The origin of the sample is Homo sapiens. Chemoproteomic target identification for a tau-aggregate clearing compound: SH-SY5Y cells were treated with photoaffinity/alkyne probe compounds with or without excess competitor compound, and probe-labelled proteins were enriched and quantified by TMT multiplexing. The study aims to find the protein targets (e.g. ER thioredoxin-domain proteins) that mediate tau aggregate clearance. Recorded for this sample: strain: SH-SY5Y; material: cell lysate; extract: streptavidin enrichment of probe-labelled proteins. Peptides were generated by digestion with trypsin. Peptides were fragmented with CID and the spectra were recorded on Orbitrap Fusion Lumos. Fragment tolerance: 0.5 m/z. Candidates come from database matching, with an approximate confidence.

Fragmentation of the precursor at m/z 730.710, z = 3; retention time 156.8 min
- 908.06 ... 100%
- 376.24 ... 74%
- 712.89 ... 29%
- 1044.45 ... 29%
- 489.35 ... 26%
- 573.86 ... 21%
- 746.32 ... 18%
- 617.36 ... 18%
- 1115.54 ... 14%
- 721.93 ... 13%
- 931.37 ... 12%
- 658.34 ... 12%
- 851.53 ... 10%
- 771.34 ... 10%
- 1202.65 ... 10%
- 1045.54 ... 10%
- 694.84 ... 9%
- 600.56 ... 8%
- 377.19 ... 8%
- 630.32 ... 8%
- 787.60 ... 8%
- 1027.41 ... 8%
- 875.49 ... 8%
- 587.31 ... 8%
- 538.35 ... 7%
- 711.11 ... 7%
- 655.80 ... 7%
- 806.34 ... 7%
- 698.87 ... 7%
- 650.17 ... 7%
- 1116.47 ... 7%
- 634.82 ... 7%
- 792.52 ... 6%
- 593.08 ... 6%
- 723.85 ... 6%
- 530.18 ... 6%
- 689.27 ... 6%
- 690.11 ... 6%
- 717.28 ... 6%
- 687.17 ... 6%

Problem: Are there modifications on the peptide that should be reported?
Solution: Yes - a TMT 6/10/11-plex tag on K17.

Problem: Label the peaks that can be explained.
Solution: [(376.24, "y(1)"), (489.35, "y(2)"), (617.36, "y(3)"), (746.32, "y(4)"), (875.49, "y(5)"), (538.35, "y(7)^2"), (573.86, "y(8)^2"), (630.32, "y(9)^2"), (687.17, "y(10)^2"), (689.27, "b(6)"), (931.37, "b(8)"), (1044.45, "b(9)"), (1115.54, "b(10)"), (1202.65, "b(11)"), (658.34, "b(12)^2"), (787.60, "b(14)^2"), (851.53, "b(15)^2"), (908.06, "b(16)^2"), (1027.41, "b(9)-NH3"), (377.19, "y(1)+i"), (1045.54, "b(9)+i"), (1116.47, "b(10)+i")]

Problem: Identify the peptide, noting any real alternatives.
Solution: NADMQEELIASLEEQLK(+229.16)
Assignment confidence: 99%
Lower-ranked matches: none close